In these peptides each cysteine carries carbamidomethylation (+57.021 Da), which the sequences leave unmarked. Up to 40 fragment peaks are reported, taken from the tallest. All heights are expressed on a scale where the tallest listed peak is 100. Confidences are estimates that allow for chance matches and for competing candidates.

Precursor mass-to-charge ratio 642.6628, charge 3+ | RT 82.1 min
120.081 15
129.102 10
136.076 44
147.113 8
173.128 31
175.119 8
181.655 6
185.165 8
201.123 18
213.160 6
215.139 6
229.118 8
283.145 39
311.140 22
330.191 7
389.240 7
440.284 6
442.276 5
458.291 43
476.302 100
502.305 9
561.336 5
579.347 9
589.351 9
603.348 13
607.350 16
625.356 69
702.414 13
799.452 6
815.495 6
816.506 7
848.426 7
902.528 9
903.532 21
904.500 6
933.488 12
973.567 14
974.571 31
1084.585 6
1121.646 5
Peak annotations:
129.102,y1-H2O+
136.076,imm. Y
147.113,y1+
173.128,a2+
201.123,b2+
389.240,y3+
589.351,y5+
933.488,y8+
Candidate: TVELAGTTGYSEQSLLEK 90%
Formula: C83H136N20O32; Precursor error: +1.9 ppm; Matched intensity: 20%; Taxon: Mycobacterium tuberculosis; Measured neutral mass: 1924.967 Da; Residues whose order the peaks leave open: T1-V2, E3-Y10, S11-Q13, S14-L15, L16-E17
Likely co-fragmented peptide: YFASLVTGQVAK (2+), giving b2+ 311.140, y6+ 603.348, y7+ 702.414, y8+ 815.495, y9+ 902.528, y10+ 973.567

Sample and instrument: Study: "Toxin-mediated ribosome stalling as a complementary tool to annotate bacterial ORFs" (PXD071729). Sample organism: Mycobacterium tuberculosis H37Rv. The protease here was trypsin. These spectra were measured on Orbitrap Eclipse.